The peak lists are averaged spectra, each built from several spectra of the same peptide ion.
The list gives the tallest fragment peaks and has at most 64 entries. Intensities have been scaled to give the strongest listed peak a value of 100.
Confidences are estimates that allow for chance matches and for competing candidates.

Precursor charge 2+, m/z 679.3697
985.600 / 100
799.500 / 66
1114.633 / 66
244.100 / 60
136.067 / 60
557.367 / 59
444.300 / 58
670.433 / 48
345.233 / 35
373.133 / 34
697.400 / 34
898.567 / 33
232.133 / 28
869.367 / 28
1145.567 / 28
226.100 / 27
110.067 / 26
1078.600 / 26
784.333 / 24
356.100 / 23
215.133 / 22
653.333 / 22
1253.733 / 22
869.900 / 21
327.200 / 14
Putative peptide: NEESVELLVLGR
Confidence: firm
PTMs: none | Calculated monoisotopic mass: 1356.7249 Da | Bond coverage: 9 of 11
Annotation: 985.600 y9, 799.500 y7, 1114.633 y10, 244.100 b2, 557.367 y5, 444.300 y4, 670.433 y6, 345.233 y3, 373.133 b3, 898.567 y8, 232.133 y2, 784.333 b7-NH3, 356.100 b3-NH3

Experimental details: Source species: Rattus norvegicus. Fragmentation was carried out by CID.